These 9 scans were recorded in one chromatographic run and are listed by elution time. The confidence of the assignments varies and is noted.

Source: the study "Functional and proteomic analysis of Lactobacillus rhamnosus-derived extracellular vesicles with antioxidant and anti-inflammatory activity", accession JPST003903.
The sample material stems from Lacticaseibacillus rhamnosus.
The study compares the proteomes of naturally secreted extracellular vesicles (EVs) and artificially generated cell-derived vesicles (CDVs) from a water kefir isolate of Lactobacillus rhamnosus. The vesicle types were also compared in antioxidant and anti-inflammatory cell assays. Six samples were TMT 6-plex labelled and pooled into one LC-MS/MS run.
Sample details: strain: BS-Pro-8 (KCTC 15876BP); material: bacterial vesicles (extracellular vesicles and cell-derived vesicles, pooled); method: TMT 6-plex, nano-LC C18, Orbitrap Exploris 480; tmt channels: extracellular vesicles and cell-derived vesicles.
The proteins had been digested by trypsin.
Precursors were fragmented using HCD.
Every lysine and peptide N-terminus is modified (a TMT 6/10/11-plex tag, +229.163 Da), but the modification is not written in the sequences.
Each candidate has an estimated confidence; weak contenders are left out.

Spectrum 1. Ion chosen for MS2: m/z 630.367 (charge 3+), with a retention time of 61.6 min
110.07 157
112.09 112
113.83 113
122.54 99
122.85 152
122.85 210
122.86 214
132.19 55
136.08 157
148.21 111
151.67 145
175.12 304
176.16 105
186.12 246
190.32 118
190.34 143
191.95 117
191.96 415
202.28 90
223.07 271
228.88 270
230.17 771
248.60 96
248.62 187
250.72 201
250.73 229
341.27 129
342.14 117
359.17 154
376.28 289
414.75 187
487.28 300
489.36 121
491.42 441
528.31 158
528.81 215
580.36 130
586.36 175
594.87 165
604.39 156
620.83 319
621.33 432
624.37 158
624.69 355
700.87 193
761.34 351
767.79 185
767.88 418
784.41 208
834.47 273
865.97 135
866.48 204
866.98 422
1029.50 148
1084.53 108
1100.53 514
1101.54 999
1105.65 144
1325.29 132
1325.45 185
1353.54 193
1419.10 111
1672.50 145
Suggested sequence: RQNISVQTEDLK
Assignment confidence: 0.70
Explained peaks:
110.07 157 ?
112.09 112 R-NH3 immonium
113.83 113 ?
122.54 99 ?
122.85 152 ?
122.85 210 ?
122.86 214 ?
132.19 55 ?
136.08 157 ?
148.21 111 ?
151.67 145 ?
175.12 304 ?
176.16 105 ?
186.12 246 ?
190.32 118 ?
190.34 143 ?
191.95 117 ?
191.96 415 ?
202.28 90 ?
223.07 271 ?
228.88 270 ?
230.17 771 cleaved tag
248.60 96 ?
248.62 187 ?
250.72 201 ?
250.73 229 ?
341.27 129 ?
342.14 117 ?
359.17 154 ?
376.28 289 y1
414.75 187 b5^2+
487.28 300 ?
489.36 121 y2
491.42 441 ?
528.31 158 b7^2+
528.81 215 ?
580.36 130 ?
586.36 175 ?
594.87 165 ?
604.39 156 y3
620.83 319 ?
621.33 432 ?
624.37 158 precursor-H2O^3+
624.69 355 precursor-NH3^3+
700.87 193 b10^2+
761.34 351 ?
767.79 185 ?
767.88 418 ?
784.41 208 ?
834.47 273 y5
865.97 135 ?
866.48 204 ?
866.98 422 ?
1029.50 148 ?
1084.53 108 ?
1100.53 514 ?
1101.54 999 ?
1105.65 144 ?
1325.29 132 ?
1325.45 185 ?
1353.54 193 ?
1419.10 111 ?
1672.50 145 ?

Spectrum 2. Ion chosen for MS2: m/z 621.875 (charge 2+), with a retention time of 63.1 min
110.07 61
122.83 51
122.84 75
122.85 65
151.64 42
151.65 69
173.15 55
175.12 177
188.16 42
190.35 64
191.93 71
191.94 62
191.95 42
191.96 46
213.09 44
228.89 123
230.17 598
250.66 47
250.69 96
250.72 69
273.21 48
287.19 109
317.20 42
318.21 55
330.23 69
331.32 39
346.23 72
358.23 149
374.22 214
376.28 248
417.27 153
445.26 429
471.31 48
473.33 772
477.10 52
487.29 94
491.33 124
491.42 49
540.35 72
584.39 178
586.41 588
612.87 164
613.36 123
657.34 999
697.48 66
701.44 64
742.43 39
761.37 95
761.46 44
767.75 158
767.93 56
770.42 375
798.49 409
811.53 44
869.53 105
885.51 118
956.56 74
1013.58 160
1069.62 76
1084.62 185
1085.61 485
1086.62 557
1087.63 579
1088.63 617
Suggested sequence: QILINQER
Assignment confidence: 0.80
Explained peaks:
110.07 61 ?
122.83 51 ?
122.84 75 ?
122.85 65 ?
151.64 42 ?
151.65 69 ?
173.15 55 ?
175.12 177 y1
188.16 42 ?
190.35 64 ?
191.93 71 ?
191.94 62 ?
191.95 42 ?
191.96 46 ?
213.09 44 ?
228.89 123 ?
230.17 598 cleaved tag
250.66 47 ?
250.69 96 ?
250.72 69 ?
273.21 48 ?
287.19 109 ?
317.20 42 ?
318.21 55 ?
330.23 69 a1
331.32 39 ?
346.23 72 ?
358.23 149 b1
374.22 214 ?
376.28 248 ?
417.27 153 ?
445.26 429 ?
471.31 48 b2
473.33 772 ?
477.10 52 ?
487.29 94 ?
491.33 124 ?
491.42 49 ?
540.35 72 ?
584.39 178 b3
586.41 588 ?
612.87 164 precursor-H2O^2+
613.36 123 precursor-NH3^2+
657.34 999 ?
697.48 66 b4
701.44 64 ?
742.43 39 ?
761.37 95 ?
761.46 44 ?
767.75 158 ?
767.93 56 ?
770.42 375 ?
798.49 409 ?
811.53 44 b5
869.53 105 ?
885.51 118 y7
956.56 74 ?
1013.58 160 ?
1069.62 76 ?
1084.62 185 ?
1085.61 485 ?
1086.62 557 ?
1087.63 579 ?
1088.63 617 ?

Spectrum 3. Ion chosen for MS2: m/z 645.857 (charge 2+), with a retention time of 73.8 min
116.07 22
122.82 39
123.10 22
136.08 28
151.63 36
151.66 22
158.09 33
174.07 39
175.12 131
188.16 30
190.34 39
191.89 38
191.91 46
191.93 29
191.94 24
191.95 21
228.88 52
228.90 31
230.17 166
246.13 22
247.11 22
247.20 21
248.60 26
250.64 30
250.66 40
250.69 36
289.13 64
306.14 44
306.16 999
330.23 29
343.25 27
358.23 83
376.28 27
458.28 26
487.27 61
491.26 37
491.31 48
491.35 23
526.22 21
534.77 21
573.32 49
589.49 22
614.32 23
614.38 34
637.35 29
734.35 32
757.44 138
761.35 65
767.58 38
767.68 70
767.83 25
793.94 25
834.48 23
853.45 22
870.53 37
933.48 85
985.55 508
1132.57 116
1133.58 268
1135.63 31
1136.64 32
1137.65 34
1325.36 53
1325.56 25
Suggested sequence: QSQAILDMR
Assignment confidence: 0.75
Explained peaks:
116.07 22 ?
122.82 39 ?
123.10 22 ?
136.08 28 ?
151.63 36 ?
151.66 22 ?
158.09 33 y1-NH3
174.07 39 ?
175.12 131 y1
188.16 30 ?
190.34 39 ?
191.89 38 ?
191.91 46 ?
191.93 29 ?
191.94 24 ?
191.95 21 ?
228.88 52 ?
228.90 31 ?
230.17 166 cleaved tag
246.13 22 ?
247.11 22 ?
247.20 21 ?
248.60 26 ?
250.64 30 ?
250.66 40 ?
250.69 36 ?
289.13 64 y2-NH3
306.14 44 ?
306.16 999 y2
330.23 29 a1
343.25 27 ?
358.23 83 b1
376.28 27 ?
458.28 26 ?
487.27 61 ?
491.26 37 ?
491.31 48 ?
491.35 23 ?
526.22 21 ?
534.77 21 ?
573.32 49 b3
589.49 22 ?
614.32 23 ?
614.38 34 ?
637.35 29 ?
734.35 32 ?
757.44 138 b5
761.35 65 ?
767.58 38 ?
767.68 70 ?
767.83 25 ?
793.94 25 ?
834.48 23 ?
853.45 22 ?
870.53 37 b6
933.48 85 y8
985.55 508 b7
1132.57 116 ?
1133.58 268 ?
1135.63 31 ?
1136.64 32 ?
1137.65 34 ?
1325.36 53 ?
1325.56 25 ?

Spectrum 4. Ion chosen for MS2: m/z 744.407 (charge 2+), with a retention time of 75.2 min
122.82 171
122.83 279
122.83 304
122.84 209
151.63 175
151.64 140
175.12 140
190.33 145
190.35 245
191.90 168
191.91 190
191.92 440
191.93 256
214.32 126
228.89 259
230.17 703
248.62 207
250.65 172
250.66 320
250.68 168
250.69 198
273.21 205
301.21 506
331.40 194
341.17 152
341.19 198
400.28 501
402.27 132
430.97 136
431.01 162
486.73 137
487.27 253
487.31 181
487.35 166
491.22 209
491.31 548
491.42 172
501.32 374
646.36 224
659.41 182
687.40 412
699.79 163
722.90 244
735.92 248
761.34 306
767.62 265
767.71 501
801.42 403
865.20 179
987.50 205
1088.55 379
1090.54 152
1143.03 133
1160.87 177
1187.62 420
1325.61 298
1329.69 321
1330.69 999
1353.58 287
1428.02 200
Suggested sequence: AVTWPTAQQTR
Assignment confidence: 0.65
Explained peaks:
122.82 171 ?
122.83 279 ?
122.83 304 ?
122.84 209 ?
151.63 175 ?
151.64 140 ?
175.12 140 y1
190.33 145 ?
190.35 245 ?
191.90 168 ?
191.91 190 ?
191.92 440 ?
191.93 256 ?
214.32 126 ?
228.89 259 ?
230.17 703 cleaved tag
248.62 207 ?
250.65 172 ?
250.66 320 ?
250.68 168 ?
250.69 198 ?
273.21 205 a1
301.21 506 b1
331.40 194 ?
341.17 152 ?
341.19 198 ?
400.28 501 b2
402.27 132 ?
430.97 136 ?
431.01 162 ?
486.73 137 ?
487.27 253 ?
487.31 181 ?
487.35 166 ?
491.22 209 ?
491.31 548 ?
491.42 172 ?
501.32 374 b3
646.36 224 ?
659.41 182 a4
687.40 412 b4
699.79 163 ?
722.90 244 ?
735.92 248 ?
761.34 306 ?
767.62 265 ?
767.71 501 ?
801.42 403 y7
865.20 179 ?
987.50 205 y8
1088.55 379 y9
1090.54 152 ?
1143.03 133 ?
1160.87 177 ?
1187.62 420 y10
1325.61 298 ?
1329.69 321 ?
1330.69 999 ?
1353.58 287 ?
1428.02 200 ?

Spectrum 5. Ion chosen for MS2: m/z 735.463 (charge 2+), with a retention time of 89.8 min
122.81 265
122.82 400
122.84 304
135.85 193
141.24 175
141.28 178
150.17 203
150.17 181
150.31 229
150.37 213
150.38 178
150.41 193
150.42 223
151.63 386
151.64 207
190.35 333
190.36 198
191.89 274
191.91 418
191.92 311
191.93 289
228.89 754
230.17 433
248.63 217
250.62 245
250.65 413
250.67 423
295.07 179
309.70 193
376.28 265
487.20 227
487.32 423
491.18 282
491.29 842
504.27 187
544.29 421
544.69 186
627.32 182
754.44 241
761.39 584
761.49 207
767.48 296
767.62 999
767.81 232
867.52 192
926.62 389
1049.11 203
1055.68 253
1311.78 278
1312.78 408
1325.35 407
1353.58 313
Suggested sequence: ANEPLIQVK
Assignment confidence: 0.55
Explained peaks:
122.81 265 ?
122.82 400 ?
122.84 304 ?
135.85 193 ?
141.24 175 ?
141.28 178 ?
150.17 203 ?
150.17 181 ?
150.31 229 ?
150.37 213 ?
150.38 178 ?
150.41 193 ?
150.42 223 ?
151.63 386 ?
151.64 207 ?
190.35 333 ?
190.36 198 ?
191.89 274 ?
191.91 418 ?
191.92 311 ?
191.93 289 ?
228.89 754 ?
230.17 433 cleaved tag
248.63 217 ?
250.62 245 ?
250.65 413 ?
250.67 423 ?
295.07 179 ?
309.70 193 ?
376.28 265 y1
487.20 227 ?
487.32 423 ?
491.18 282 ?
491.29 842 ?
504.27 187 ?
544.29 421 b3
544.69 186 ?
627.32 182 ?
754.44 241 b5
761.39 584 ?
761.49 207 ?
767.48 296 ?
767.62 999 ?
767.81 232 ?
867.52 192 b6
926.62 389 y6
1049.11 203 ?
1055.68 253 y7
1311.78 278 ?
1312.78 408 ?
1325.35 407 ?
1353.58 313 ?

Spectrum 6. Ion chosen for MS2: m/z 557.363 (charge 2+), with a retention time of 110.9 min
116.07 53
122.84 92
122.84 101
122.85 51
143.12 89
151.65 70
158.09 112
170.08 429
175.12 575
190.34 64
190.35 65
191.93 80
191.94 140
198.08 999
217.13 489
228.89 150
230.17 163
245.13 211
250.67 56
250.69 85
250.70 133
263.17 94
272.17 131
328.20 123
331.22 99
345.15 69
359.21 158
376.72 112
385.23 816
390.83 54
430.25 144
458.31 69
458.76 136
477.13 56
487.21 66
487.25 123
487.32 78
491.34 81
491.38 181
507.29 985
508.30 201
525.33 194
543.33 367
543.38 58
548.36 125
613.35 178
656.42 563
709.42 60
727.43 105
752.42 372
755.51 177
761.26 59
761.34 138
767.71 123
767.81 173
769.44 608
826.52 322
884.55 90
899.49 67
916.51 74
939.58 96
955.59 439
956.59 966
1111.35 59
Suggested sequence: EALLIGIR
Assignment confidence: 0.80
Explained peaks:
116.07 53 ?
122.84 92 ?
122.84 101 ?
122.85 51 ?
143.12 89 ?
151.65 70 ?
158.09 112 y1-NH3
170.08 429 ?
175.12 575 y1
190.34 64 ?
190.35 65 ?
191.93 80 ?
191.94 140 ?
198.08 999 ?
217.13 489 ?
228.89 150 ?
230.17 163 cleaved tag
245.13 211 ?
250.67 56 ?
250.69 85 ?
250.70 133 ?
263.17 94 ?
272.17 131 ?
328.20 123 y3-NH3
331.22 99 a1
345.15 69 ?
359.21 158 b1
376.72 112 ?
385.23 816 ?
390.83 54 ?
430.25 144 b2
458.31 69 y4
458.76 136 ?
477.13 56 ?
487.21 66 ?
487.25 123 ?
487.32 78 ?
491.34 81 ?
491.38 181 ?
507.29 985 ?
508.30 201 ?
525.33 194 b3-H2O
543.33 367 b3
543.38 58 ?
548.36 125 precursor-H2O^2+
613.35 178 ?
656.42 563 b4
709.42 60 ?
727.43 105 ?
752.42 372 ?
755.51 177 y7
761.26 59 ?
761.34 138 ?
767.71 123 ?
767.81 173 ?
769.44 608 ?
826.52 322 b6
884.55 90 ?
899.49 67 ?
916.51 74 ?
939.58 96 ?
955.59 439 ?
956.59 966 ?
1111.35 59 ?

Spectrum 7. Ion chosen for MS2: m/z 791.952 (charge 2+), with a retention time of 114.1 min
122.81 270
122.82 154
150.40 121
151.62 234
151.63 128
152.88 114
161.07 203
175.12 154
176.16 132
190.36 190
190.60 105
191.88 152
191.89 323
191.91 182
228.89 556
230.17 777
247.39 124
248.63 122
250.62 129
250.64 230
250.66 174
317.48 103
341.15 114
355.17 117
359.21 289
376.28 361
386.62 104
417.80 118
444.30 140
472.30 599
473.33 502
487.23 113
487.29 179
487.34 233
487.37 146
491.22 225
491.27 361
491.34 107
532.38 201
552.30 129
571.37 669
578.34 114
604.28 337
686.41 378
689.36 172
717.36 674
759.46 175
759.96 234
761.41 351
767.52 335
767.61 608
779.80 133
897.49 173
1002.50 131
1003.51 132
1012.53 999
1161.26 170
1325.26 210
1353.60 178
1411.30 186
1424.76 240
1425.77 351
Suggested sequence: ELVPNDYFK
Assignment confidence: 0.50
Explained peaks:
122.81 270 ?
122.82 154 ?
150.40 121 ?
151.62 234 ?
151.63 128 ?
152.88 114 ?
161.07 203 ?
175.12 154 ?
176.16 132 ?
190.36 190 ?
190.60 105 ?
191.88 152 ?
191.89 323 ?
191.91 182 ?
228.89 556 ?
230.17 777 cleaved tag
247.39 124 ?
248.63 122 ?
250.62 129 ?
250.64 230 ?
250.66 174 ?
317.48 103 ?
341.15 114 ?
355.17 117 ?
359.21 289 b1
376.28 361 y1
386.62 104 ?
417.80 118 ?
444.30 140 a2
472.30 599 b2
473.33 502 ?
487.23 113 ?
487.29 179 ?
487.34 233 ?
487.37 146 ?
491.22 225 ?
491.27 361 ?
491.34 107 ?
532.38 201 ?
552.30 129 ?
571.37 669 b3
578.34 114 ?
604.28 337 ?
686.41 378 y3
689.36 172 ?
717.36 674 ?
759.46 175 ?
759.96 234 ?
761.41 351 ?
767.52 335 ?
767.61 608 ?
779.80 133 ?
897.49 173 b6
1002.50 131 ?
1003.51 132 ?
1012.53 999 y6
1161.26 170 ?
1325.26 210 ?
1353.60 178 ?
1411.30 186 ?
1424.76 240 ?
1425.77 351 ?

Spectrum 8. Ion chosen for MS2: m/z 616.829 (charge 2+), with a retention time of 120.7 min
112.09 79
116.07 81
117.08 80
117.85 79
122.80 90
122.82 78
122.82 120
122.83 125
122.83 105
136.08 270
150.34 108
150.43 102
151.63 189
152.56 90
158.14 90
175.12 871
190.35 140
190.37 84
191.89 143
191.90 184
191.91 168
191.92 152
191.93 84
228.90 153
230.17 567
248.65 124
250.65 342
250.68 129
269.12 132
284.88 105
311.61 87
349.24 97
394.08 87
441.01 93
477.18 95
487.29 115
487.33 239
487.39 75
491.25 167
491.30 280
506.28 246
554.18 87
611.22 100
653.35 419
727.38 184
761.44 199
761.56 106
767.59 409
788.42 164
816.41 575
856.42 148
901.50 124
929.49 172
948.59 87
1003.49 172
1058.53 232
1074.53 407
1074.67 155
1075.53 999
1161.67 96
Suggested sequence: FEFYLER
Assignment confidence: 0.85
Explained peaks:
112.09 79 R-NH3 immonium
116.07 81 ?
117.08 80 ?
117.85 79 ?
122.80 90 ?
122.82 78 ?
122.82 120 ?
122.83 125 ?
122.83 105 ?
136.08 270 Y immonium
150.34 108 ?
150.43 102 ?
151.63 189 ?
152.56 90 ?
158.14 90 ?
175.12 871 y1
190.35 140 ?
190.37 84 ?
191.89 143 ?
191.90 184 ?
191.91 168 ?
191.92 152 ?
191.93 84 ?
228.90 153 ?
230.17 567 cleaved tag
248.65 124 ?
250.65 342 ?
250.68 129 ?
269.12 132 ?
284.88 105 ?
311.61 87 ?
349.24 97 a1
394.08 87 ?
441.01 93 ?
477.18 95 ?
487.29 115 ?
487.33 239 ?
487.39 75 ?
491.25 167 ?
491.30 280 ?
506.28 246 b2
554.18 87 ?
611.22 100 ?
653.35 419 b3
727.38 184 y5
761.44 199 ?
761.56 106 ?
767.59 409 ?
788.42 164 a4
816.41 575 b4
856.42 148 y6
901.50 124 a5
929.49 172 b5
948.59 87 ?
1003.49 172 ?
1058.53 232 b6
1074.53 407 ?
1074.67 155 ?
1075.53 999 ?
1161.67 96 ?

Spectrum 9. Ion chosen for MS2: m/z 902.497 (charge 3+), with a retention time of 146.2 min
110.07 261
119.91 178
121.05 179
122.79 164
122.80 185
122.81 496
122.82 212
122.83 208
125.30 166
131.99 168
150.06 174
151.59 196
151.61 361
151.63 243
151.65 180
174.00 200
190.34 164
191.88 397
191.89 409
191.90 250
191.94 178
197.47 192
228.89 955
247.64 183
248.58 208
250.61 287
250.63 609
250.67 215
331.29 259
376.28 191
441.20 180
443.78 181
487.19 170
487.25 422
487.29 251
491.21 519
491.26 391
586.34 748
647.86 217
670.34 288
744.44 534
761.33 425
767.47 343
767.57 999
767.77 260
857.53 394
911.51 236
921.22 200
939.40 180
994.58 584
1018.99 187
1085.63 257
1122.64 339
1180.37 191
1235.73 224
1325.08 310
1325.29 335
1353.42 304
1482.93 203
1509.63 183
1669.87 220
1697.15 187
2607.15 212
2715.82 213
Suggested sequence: DQLPLDDETTILQHLSQLQIR
Assignment confidence: 0.90
Explained peaks:
110.07 261 H immonium
119.91 178 ?
121.05 179 ?
122.79 164 ?
122.80 185 ?
122.81 496 ?
122.82 212 ?
122.83 208 ?
125.30 166 ?
131.99 168 ?
150.06 174 ?
151.59 196 ?
151.61 361 ?
151.63 243 ?
151.65 180 ?
174.00 200 ?
190.34 164 ?
191.88 397 ?
191.89 409 ?
191.90 250 ?
191.94 178 ?
197.47 192 ?
228.89 955 ?
247.64 183 ?
248.58 208 ?
250.61 287 ?
250.63 609 ?
250.67 215 ?
331.29 259 ?
376.28 191 ?
441.20 180 ?
443.78 181 ?
487.19 170 ?
487.25 422 ?
487.29 251 ?
491.21 519 ?
491.26 391 ?
586.34 748 b3
647.86 217 ?
670.34 288 ?
744.44 534 y6
761.33 425 ?
767.47 343 ?
767.57 999 ?
767.77 260 ?
857.53 394 y7
911.51 236 b6
921.22 200 ?
939.40 180 ?
994.58 584 y8
1018.99 187 ?
1085.63 257 ?
1122.64 339 y9
1180.37 191 ?
1235.73 224 y10
1325.08 310 ?
1325.29 335 ?
1353.42 304 ?
1482.93 203 ?
1509.63 183 ?
1669.87 220 ?
1697.15 187 ?
2607.15 212 ?
2715.82 213 ?